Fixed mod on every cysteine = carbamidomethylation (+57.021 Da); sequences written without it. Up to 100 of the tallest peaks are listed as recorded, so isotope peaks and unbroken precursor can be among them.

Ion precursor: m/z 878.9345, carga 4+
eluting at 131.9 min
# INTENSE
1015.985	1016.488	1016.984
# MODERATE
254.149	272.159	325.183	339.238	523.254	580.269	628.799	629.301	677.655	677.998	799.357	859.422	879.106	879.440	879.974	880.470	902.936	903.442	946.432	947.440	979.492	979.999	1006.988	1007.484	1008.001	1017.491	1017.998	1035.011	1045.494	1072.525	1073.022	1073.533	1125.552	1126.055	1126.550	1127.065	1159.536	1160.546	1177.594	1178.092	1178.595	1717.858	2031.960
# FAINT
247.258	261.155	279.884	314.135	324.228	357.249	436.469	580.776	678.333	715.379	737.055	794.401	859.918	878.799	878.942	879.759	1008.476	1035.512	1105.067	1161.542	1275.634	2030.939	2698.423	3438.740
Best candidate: DSENKGPAFVNPLIPESPEEEELFRQGELNK (probable)
Calculated monoisotopic mass: 3511.7107 Da
Precursor error: -0.5 ppm
Cleavages seen: 10 of 30
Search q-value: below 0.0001
Precursor neutral mass: 3511.709 Da
Order taken from the database: D1-A8, P15-E16, P18-L29, N30-K31
Fragment annotation:
1016.488  y17(2+) 13C
1015.985  y17(2+)
1016.984  y17(2+) 13C2
1017.491  y17(2+) 13C3
1159.536  b11
902.936  y15(2+)
1160.546  b11 13C
1007.484  y17-17(2+)
946.432  b9
1072.525  y18(2+)
1177.594  y20(2+)
1073.022  y18(2+) 13C
1073.533  y18(2+) 13C2
859.422  y14(2+)
1178.595  y20(2+) 13C2
628.799  b12(2+)
903.442  y15(2+) 13C
799.357  b8
1045.494  b10
580.269  b11(2+)
629.301  b12(2+) 13C
1178.092  y20(2+) 13C
947.440  b9 13C
677.655  y17(3+)
523.254  b10(2+)
1006.988  y17-18(2+)
1275.634  y22-17(2+)
859.918  y14(2+) 13C
261.155  y2
1161.542  b11 13C2
580.776  b11(2+) 13C
314.135  int(PES)
324.228  int(PLI)

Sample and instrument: The study's record names Homo sapiens and Mus musculus. The digesting enzyme was trypsin. Instrument = Q Exactive.